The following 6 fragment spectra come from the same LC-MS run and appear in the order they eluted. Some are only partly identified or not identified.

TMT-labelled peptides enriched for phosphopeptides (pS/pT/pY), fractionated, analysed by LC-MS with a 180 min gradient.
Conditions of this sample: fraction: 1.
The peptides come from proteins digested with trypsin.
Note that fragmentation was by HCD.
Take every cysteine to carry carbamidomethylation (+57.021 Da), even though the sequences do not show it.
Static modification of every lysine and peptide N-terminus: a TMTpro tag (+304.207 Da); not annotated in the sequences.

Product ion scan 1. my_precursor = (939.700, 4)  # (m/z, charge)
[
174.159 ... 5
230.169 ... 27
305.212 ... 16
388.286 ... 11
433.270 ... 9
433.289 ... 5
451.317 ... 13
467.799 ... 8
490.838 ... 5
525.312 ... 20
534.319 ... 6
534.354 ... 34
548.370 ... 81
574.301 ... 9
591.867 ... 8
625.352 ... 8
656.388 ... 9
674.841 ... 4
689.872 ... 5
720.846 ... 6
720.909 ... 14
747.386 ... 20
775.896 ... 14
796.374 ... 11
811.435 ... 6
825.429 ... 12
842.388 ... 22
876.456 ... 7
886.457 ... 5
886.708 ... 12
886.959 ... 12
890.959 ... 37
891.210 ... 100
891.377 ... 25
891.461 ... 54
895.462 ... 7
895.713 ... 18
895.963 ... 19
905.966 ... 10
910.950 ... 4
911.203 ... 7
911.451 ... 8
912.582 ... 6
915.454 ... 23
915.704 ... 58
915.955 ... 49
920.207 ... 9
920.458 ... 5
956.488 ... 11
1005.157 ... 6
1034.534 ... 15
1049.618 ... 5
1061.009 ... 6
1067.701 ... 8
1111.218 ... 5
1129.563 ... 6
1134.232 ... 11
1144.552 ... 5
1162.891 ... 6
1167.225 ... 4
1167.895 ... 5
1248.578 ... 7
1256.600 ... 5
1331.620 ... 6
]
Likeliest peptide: QKS(ph)DAEEDGVTGS(ph)QDEEDSKPK (confidence 65%); else QKS(ph)DAEEDGVT(ph)GSQDEEDSKPK (confidence 30%)
The site of the modification is ambiguous.
Peak labels (first sequence):
305.212 → cleaved tag
433.270 → b1
433.289 → b2++
451.317 → y1
467.799 → b3-H3PO4++
490.838 → y3++
525.312 → b4-H3PO4++
534.354 → y4++
548.370 → y2
574.301 → b4++
591.867 → y5++
625.352 → b6-H3PO4++
656.388 → y6++
689.872 → b7-H3PO4++
720.909 → y7++
747.386 → b8-H3PO4++
775.896 → b9-H3PO4++
796.374 → b8++
825.429 → b10-H3PO4++
1049.618 → b4-H3PO4
1067.701 → y4

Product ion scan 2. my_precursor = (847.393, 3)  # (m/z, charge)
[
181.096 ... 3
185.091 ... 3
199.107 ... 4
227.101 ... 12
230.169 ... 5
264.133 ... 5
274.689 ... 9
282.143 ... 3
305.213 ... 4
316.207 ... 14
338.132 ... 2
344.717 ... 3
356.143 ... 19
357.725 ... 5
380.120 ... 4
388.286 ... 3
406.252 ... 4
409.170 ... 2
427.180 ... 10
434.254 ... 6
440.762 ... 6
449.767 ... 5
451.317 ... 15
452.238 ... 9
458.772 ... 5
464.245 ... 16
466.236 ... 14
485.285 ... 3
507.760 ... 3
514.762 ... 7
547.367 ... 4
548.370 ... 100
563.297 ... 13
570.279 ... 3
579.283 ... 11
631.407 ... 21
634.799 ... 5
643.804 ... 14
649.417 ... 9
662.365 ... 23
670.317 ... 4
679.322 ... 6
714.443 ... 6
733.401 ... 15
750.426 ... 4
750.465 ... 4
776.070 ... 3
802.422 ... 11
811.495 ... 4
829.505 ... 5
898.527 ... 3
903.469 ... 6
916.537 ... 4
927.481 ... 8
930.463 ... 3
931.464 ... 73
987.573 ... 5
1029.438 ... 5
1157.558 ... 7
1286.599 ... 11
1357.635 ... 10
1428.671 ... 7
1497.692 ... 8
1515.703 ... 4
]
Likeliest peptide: EEVAS(ph)EPEEAASPTT(ph)PK (confidence 85%); else EEVAS(ph)EPEEAASPT(ph)TPK (confidence 10%)
The site of the modification is ambiguous.
Peak labels (first sequence):
181.096 → int(PT-H2O)
185.091 → int(SP)
199.107 → int(PT)
227.101 → int(EP)
274.689 → y2++
305.213 → cleaved tag
316.207 → y3-H3PO4++
338.132 → int(EPE-H2O)
356.143 → int(EPE)
380.120 → int(PTT(ph))
427.180 → int(PEEA)
434.254 → b1
451.317 → y1
458.772 → y6-H3PO4++
464.245 → y5++
507.760 → y6++
548.370 → y2
563.297 → b2
570.279 → y8-NH3++
631.407 → y3-H3PO4
634.799 → y9-NH3++
662.365 → b3
733.401 → b4
802.422 → b5-H3PO4
829.505 → y5-H3PO4
916.537 → y6-H3PO4
927.481 → y5
931.464 → b6-H3PO4
987.573 → y7-H3PO4
1029.438 → b6
1157.558 → b8-H3PO4
1286.599 → b9-H3PO4
1357.635 → b10-H3PO4
1428.671 → b11-H3PO4
1515.703 → b12-H3PO4

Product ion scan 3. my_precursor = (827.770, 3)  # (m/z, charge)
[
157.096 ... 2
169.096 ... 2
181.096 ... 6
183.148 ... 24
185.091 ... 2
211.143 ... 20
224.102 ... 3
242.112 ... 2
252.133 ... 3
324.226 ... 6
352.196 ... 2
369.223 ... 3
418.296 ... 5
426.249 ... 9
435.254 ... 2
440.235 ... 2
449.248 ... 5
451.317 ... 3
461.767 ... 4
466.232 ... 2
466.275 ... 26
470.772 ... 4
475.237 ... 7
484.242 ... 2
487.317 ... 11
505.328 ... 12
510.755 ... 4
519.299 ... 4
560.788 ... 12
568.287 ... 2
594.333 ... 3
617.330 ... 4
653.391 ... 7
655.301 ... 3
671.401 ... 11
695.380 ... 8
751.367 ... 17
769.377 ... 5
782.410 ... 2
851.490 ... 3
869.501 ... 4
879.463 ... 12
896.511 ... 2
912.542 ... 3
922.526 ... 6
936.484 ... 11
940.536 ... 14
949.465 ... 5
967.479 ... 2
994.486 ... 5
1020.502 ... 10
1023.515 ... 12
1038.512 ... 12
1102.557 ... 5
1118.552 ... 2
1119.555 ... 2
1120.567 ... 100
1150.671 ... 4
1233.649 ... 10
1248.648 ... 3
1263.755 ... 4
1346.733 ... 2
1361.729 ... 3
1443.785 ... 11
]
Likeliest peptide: LSPS(ph)PTAPILPSGPSTQPPPR (confidence 55%); else LS(ph)PSPTAPILPSGPSTQPPPR (confidence 40%)
The site of the modification is ambiguous.
Peak labels (first sequence):
157.096 → int(SP-CO)
169.096 → int(AP)
183.148 → int(PI-CO)
185.091 → int(SP)
211.143 → int(PI)
224.102 → int(PSG-H2O)
242.112 → int(PSG)
324.226 → int(PIL)
352.196 → y3-NH3
369.223 → y3
418.296 → b1
440.235 → y8++
449.248 → y4-NH3
466.275 → y4
487.317 → b2-H2O
505.328 → b2
560.788 → y11++
594.333 → y5
617.330 → y12++
671.401 → b4-H3PO4
695.380 → y6
751.367 → b4-H2O
769.377 → b4
782.410 → y7
869.501 → b6-H3PO4
879.463 → y8
936.484 → y9
940.536 → b7-H3PO4
949.465 → b6-H2O
967.479 → b6
1020.502 → b7-H2O
1023.515 → y10
1038.512 → b7
1102.557 → y11-H2O
1120.567 → y11
1150.671 → b9-H3PO4
1233.649 → y12
1248.648 → b9
1263.755 → b10-H3PO4
1346.733 → y13
1361.729 → b10
1443.785 → y14

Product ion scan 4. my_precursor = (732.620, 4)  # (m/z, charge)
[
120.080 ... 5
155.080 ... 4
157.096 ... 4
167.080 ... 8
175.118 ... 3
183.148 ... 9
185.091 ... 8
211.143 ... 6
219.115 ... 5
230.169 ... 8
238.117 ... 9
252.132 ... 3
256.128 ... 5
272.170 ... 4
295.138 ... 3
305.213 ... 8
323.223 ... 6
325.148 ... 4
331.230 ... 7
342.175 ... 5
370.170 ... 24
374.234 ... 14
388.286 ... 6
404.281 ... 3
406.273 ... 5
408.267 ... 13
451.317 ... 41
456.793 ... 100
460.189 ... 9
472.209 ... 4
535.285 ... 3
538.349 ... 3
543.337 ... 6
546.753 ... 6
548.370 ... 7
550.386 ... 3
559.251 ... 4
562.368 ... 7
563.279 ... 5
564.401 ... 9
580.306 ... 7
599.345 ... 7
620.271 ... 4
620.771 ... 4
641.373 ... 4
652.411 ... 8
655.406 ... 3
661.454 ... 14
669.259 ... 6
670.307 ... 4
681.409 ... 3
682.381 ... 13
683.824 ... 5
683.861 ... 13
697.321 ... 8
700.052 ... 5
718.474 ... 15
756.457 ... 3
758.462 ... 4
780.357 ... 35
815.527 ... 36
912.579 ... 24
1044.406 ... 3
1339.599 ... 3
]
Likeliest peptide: S(ph)PQT(ph)PSQM(ox)VPLPSANPPGPLK (confidence 98%)
Peak labels:
155.080 → int(PG)
157.096 → int(PS-CO)
167.080 → int(PS-H2O)
183.148 → int(PL-CO)
185.091 → int(PS)
211.143 → int(PL)
238.117 → int(PSA-H2O)
252.132 → int(PPG)
256.128 → int(PSA)
305.213 → cleaved tag
331.230 → y3++
370.170 → int(PSAN)
408.267 → y5++
451.317 → y1
456.793 → y6++
472.209 → b1
559.251 → int(PSQM(ox)V)
564.401 → y2
580.306 → int(PLPSAN)
599.345 → b3-H3PO4
641.373 → y10++
661.454 → y3
697.321 → b3
718.474 → y4
780.357 → b4-H3PO4
815.527 → y5
912.579 → y6
1044.406 → b6-H2O

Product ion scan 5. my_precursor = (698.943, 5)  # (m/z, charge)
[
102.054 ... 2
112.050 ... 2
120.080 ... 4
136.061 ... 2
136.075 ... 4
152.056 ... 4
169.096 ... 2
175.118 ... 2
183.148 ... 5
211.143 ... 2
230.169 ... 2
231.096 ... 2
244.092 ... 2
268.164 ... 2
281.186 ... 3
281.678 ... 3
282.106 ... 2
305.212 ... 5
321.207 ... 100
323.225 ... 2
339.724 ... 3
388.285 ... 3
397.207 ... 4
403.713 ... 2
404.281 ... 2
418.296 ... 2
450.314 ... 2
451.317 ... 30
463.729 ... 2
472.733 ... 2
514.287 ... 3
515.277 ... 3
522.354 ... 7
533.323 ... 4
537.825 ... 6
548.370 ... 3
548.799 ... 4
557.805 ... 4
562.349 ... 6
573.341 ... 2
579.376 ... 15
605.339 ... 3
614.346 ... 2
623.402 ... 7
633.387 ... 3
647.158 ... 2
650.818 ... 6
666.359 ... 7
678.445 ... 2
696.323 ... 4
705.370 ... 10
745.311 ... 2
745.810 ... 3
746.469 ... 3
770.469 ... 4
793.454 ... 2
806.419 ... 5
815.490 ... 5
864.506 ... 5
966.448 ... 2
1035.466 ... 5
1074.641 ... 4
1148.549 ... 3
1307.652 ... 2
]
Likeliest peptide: VEGDTCS(ph)LNEFSITGSTYAPIGEVQK (confidence 95%)
Peak labels:
102.054 → imm. E
120.080 → imm. F
136.075 → imm. Y
268.164 → int(PIG)
281.678 → y2-NH3++
305.212 → cleaved tag
339.724 → y3++
397.207 → int(PIGE)
404.281 → b1
451.317 → y1
533.323 → b2
537.825 → y7++
562.349 → a3
573.341 → y8++
579.376 → y2
678.445 → y3
705.370 → b4
806.419 → b5
864.506 → y5
966.448 → b6
1035.466 → b7-H3PO4
1074.641 → y7
1148.549 → b8-H3PO4

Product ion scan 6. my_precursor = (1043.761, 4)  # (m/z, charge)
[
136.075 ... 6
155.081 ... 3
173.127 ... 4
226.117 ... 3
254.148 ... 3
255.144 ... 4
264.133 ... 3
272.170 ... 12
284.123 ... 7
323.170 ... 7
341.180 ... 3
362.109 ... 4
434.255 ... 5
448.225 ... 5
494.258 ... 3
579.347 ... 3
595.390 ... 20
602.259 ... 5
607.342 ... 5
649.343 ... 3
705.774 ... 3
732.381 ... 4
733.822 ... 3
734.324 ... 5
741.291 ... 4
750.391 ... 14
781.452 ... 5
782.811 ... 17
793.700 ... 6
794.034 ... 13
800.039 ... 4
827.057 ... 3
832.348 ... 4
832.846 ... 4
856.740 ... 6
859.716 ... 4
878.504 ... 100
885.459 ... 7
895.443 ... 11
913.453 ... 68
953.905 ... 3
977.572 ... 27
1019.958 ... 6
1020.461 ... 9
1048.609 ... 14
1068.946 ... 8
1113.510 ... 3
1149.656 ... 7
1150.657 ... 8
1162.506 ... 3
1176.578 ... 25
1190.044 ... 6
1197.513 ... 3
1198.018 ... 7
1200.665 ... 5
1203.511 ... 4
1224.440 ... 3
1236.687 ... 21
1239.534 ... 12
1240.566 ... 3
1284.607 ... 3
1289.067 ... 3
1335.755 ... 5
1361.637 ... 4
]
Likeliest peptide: ETGGTYPPS(ph)PPPHSS(ph)PTPAATVAATVSTAVPGEPLLPR (confidence 35%); else ETGGTYPPS(ph)PPPHSSPT(ph)PAATVAATVSTAVPGEPLLPR (confidence 15%); else ETGGTYPPSPPPHSS(ph)PT(ph)PAATVAATVSTAVPGEPLLPR (confidence 10%); else ETGGTYPPS(ph)PPPHS(ph)SPTPAATVAATVSTAVPGEPLLPR (confidence 10%); else none of these (confidence 30%)
The site of the modification is ambiguous.
Peak labels (first sequence):
136.075 → imm. Y
155.081 → int(PG)
254.148 → int(VPG)
255.144 → y2-NH3
272.170 → y2
284.123 → int(PGE)
341.180 → int(TPAA)
362.109 → int(PPS(ph))
434.255 → b1
494.258 → int(PGEPL)
595.390 → y5
607.342 → int(PGEPLL)
649.343 → b4
732.381 → b5-H2O
750.391 → b5
781.452 → y7
878.504 → y8
885.459 → a6
895.443 → b6-H2O
913.453 → b6
977.572 → y9
1048.609 → y10
1068.946 → b17-H2O++
1149.656 → y11
1150.657 → y11 13C
1176.578 → b9-H3PO4
1197.513 → b20++
1198.018 → b20++ 13C
1236.687 → y12
1335.755 → y13